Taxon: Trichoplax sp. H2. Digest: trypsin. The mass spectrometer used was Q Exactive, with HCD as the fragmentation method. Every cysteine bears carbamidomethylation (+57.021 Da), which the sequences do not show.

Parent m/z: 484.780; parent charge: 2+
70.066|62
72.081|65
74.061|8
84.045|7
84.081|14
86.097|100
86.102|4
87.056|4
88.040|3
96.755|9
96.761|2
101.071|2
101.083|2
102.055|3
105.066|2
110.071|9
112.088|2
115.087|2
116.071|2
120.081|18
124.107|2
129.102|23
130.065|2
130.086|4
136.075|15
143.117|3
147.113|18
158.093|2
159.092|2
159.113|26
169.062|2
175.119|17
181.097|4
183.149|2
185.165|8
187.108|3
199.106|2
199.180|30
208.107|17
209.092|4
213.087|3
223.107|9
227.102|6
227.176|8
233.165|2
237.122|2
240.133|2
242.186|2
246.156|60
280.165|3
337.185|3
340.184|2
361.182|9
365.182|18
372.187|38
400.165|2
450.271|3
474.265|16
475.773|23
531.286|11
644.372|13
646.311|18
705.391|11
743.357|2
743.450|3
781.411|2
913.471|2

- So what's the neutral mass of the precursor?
  Taking the proton mass 1.00728 off the m/z and then multiplying by 2 gives 967.545 Da.

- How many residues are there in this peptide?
  Length: 9 residues.

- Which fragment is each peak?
  70.066 imm. P
72.081 imm. V
84.045 imm. Q-17
86.097 imm. L/I
88.040 imm. D
101.071 a1
112.088 imm. R-17
158.093 y1-17
175.119 y1
199.180 internal LI-28
208.107 b2-18
209.092 b2-17
227.176 internal LI
246.156 y2
361.182 y3
365.182 b4-17
474.265 y4
475.773 prec-18^2
644.372 y6
705.391 b7-18

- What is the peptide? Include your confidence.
  QPVGLIDAR (confidence 0.99)

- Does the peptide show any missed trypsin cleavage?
  Zero.